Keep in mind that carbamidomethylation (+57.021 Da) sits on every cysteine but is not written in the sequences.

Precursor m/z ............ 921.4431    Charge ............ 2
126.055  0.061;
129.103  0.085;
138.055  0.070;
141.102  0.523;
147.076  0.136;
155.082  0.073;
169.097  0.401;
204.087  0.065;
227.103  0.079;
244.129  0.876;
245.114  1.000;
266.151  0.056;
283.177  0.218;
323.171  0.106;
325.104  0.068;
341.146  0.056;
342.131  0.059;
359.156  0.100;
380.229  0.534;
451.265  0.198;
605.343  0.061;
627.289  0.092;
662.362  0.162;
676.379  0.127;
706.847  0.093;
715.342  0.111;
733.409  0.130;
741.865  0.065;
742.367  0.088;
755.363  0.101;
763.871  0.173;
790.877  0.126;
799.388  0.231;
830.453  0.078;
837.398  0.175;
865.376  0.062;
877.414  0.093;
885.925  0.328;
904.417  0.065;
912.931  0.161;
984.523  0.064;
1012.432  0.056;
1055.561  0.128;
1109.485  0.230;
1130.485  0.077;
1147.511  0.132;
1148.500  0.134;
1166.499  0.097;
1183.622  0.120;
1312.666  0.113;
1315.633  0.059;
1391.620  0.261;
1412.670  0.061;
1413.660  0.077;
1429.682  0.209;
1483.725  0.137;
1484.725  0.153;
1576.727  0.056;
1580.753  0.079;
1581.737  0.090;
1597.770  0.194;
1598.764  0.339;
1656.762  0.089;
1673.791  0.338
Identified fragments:
y2	245.114
y3	359.156
y9	1012.432
y10	1109.485
y11	1166.499
y13	1391.620
y15	1576.727
y16	1673.791
y16^2	837.398
y17^2	885.925
b2	169.097
b3	266.151
b4	323.171
b5	451.265
b7	676.379
b9	830.453
b11	1055.561
b12	1183.622
b13	1312.666
b15	1483.725
b15^2	742.367
b16	1597.770
b16^2	799.388
y2-H2O	227.103
y3-H2O	341.146
y3-NH3	342.131
y11-H2O	1148.500
y16-NH3	1656.762
y17-NH3^2	877.414
b16-NH3	1580.753
b16-NH3^2	790.877
a2	141.102
prec-NH3^2	912.931
int PG	155.082
int PGK	283.177
int PPGK	380.229
int PPGKPQ	605.343
b15 iso1	1484.725
b16 iso1	1598.764
Proposed peptides: {"APPGKPQGPPQQEGNNPQ[Deamidated]": "50%", "APPGKPQGPPQQEGNN[Deamidated]PQ": "45%"}
Localization is not certain.

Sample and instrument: Sample species: Homo sapiens. Sample details: material: stimulated saliva; extract: LysC and trypsin digest; method: nano-LC C18 reversed phase, Q Exactive HF, top12 DDA HCD. Fragmentation used: HCD.